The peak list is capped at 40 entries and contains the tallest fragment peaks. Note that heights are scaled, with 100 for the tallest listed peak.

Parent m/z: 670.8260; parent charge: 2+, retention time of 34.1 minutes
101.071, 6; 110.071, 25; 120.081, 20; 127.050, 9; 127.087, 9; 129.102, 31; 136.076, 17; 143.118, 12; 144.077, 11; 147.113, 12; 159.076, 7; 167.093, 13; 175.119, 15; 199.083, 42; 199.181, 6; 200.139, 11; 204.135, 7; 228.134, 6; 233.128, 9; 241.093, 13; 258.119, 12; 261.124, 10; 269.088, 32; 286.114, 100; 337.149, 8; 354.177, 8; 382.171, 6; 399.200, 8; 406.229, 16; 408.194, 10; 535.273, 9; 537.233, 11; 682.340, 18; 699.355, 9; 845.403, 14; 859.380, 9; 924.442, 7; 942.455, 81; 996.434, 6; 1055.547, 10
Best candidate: [Carbamidomethyl]-NNIPYFETSAK
Certainty: likely, 65%
Other possibilities: another sequence or form [long shot, 35%]
Measured neutral mass: 1339.637 Da
Fragment annotation: y1 = 147.113, y4 = 406.229, y5 = 535.273, y6 = 682.340, y7 = 845.403, y8 = 942.455, y9 = 1055.547, b2 = 286.114, b3 = 399.200, y1-18 = 129.102, y2-18 = 200.139, y8-18 = 924.442, b2-17 = 269.088, b3-17 = 382.171, a1 = 144.077, a2 = 258.119, int. SA = 159.076, int. NI = 228.134, int. PY-28 = 233.128, int. PY = 261.124, int. PYF = 408.194, int. PYFE = 537.233, imm(F) = 120.081, imm(Y) = 136.076

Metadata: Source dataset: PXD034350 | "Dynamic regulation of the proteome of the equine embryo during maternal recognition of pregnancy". In terms of species, the sample is from Equus caballus. The protein sample was treated with trypsin for digestion. How were the spectra acquired? On Q Exactive HF, using HCD.